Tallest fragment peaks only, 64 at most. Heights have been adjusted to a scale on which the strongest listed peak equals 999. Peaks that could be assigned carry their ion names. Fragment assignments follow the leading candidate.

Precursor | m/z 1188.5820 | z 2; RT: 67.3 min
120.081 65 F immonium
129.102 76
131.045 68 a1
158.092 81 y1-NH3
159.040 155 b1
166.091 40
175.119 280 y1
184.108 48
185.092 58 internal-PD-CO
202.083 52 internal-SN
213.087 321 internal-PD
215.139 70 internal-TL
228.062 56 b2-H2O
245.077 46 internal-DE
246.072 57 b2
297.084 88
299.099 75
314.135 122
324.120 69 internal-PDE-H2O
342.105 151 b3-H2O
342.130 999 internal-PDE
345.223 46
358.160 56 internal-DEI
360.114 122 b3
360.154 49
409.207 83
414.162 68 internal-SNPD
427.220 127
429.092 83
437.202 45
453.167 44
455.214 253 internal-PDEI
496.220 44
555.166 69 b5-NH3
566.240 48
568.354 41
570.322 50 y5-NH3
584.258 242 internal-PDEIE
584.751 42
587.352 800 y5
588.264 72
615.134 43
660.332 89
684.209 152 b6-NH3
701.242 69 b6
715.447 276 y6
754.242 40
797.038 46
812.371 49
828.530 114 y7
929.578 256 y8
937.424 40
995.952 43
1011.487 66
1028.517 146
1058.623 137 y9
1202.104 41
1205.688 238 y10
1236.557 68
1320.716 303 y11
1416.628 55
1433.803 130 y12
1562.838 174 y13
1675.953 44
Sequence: [Carbamyl]-DSNPDEIEIDFETLKPTTLR
Estimated confidence: firm, 99%
Modified residues: carbamylation on the N-terminus | Theoretical neutral mass: 2375.1492 Da | Explained intensity: 76% | Source protein: Bromodomain-containing protein 3 (BRD3, Q15059) | Taxon: Homo sapiens | Order not shown by the fragments: P4-E6, P16-L19

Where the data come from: Taxon: Homo sapiens. Recorded for this sample: clinical group: histologically normal; time: adult; material: CD4+ T cells; extract: basic reversed-phase peptide fractionation; method: basic reversed-phase fractionation, LTQ Orbitrap Velos; fraction: 05. The proteins underwent trypsin digestion. Fragmentation method: HCD.